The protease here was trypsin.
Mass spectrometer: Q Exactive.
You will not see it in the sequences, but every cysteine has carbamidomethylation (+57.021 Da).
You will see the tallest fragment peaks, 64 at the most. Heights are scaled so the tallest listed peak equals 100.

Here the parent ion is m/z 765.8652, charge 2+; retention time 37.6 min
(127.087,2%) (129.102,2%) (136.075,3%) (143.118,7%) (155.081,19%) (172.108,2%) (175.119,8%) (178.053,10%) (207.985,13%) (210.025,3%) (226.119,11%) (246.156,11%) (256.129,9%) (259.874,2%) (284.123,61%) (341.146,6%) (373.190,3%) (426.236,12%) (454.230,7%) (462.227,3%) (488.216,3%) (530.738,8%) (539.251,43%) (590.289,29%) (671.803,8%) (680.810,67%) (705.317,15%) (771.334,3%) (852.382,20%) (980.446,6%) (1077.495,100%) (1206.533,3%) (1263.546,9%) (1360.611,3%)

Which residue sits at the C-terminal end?
It is arginine (R).

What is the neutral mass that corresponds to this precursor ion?
1529.716 Da, obtained as 2 × (m/z − 1.00728).

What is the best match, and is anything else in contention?
GLPGEPQFDGASEAR (0.99)

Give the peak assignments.
127.087 internal-PG-CO, 143.118 a2, 155.081 internal-PG, 175.119 y1, 226.119 internal-PQ, 246.156 y2, 284.123 internal-PGE, 426.236 a5, 454.230 b5, 462.227 y4, 488.216 internal-PQFD, 530.738 y10-NH3 2+, 539.251 y10 2+, 590.289 y6, 671.803 y13-H2O 2+, 680.810 y13 2+, 705.317 y7, 852.382 y8, 980.446 y9, 1077.495 y10, 1206.533 y11, 1360.611 y13

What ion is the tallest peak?
The peak at m/z 1077.495 is assigned to y10, which represents the last 10 residues (PQFDGASEAR), charge 1+.

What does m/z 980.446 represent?
What appears at m/z 980.446 is y9, namely the last 9 residues (QFDGASEAR), charge 1+.